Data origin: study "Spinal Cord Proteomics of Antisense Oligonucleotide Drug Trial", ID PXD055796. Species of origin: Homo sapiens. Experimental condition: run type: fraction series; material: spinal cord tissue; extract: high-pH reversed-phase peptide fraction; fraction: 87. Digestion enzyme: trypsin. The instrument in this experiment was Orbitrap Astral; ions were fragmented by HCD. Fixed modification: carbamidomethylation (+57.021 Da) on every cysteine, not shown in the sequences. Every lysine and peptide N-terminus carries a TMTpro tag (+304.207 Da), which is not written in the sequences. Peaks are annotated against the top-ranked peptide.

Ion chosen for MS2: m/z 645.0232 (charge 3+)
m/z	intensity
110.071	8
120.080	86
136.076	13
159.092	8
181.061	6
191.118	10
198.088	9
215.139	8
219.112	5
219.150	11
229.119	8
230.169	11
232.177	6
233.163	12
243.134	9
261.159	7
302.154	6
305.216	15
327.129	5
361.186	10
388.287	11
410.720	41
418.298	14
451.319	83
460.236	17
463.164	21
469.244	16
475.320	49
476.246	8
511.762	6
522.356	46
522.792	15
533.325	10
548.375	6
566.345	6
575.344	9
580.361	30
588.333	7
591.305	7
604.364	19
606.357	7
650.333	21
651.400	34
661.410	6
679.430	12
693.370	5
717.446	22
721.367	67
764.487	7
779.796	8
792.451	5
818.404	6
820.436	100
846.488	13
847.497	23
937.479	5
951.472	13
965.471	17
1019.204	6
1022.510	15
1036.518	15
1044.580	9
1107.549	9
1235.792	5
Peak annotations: 451.319 y1 +K; 522.356 y2 +A; 651.400 y3 +E; 764.487 y4 +L; 650.333 b3 +DTE; 721.367 b4 +A; 820.436 b5 +V; 951.472 b6 +M; 1022.510 b7 +A; 693.370 a4; 191.118 int AF-CO; 215.139 int LE-CO; 219.112 int AF; 233.163 int FL-CO; 243.134 int LE; 261.159 int FL; 302.154 int AVM; 120.080 immonium F; 305.216 tag ion
Call: DTEAVMAFLEAK
Assignment confidence: very strong
Molecular formula: C74[13C]14H143N15[15N]4O26S; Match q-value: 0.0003; Source protein: Centrosomal protein of 170 kDa (CEP170, Q5SW79); Residues: 896-907; Residues whose order the peaks leave open: D1-E3